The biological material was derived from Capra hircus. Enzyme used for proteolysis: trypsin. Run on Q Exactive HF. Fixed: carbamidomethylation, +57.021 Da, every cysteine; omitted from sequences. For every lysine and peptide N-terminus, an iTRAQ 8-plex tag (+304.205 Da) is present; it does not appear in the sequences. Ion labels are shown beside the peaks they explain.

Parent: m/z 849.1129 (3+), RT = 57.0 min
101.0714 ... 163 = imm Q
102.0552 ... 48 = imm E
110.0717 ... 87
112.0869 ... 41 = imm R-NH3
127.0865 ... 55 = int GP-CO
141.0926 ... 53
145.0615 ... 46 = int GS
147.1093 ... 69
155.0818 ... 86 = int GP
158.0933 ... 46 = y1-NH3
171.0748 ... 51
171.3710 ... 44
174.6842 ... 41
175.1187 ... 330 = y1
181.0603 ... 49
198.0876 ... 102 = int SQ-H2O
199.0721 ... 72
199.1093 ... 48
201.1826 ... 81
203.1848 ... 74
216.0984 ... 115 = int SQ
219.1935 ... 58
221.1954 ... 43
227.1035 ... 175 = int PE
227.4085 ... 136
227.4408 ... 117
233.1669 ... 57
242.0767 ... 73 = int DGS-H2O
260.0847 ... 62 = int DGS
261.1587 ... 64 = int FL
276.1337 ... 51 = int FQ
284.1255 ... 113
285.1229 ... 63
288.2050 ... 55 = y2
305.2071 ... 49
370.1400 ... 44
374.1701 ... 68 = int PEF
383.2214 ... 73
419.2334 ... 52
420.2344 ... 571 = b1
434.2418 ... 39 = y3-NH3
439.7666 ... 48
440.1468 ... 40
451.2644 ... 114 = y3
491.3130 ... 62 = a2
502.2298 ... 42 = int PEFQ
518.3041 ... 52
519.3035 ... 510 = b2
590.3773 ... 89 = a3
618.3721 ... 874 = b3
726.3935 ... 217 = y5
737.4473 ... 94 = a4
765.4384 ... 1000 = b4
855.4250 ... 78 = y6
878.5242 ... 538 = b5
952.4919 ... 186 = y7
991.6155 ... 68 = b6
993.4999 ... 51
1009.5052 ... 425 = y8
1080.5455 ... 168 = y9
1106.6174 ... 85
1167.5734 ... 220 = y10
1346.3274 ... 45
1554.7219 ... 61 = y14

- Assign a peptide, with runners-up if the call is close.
  DVVFLIDGSQSAGPEFQYIR (firm, 99%)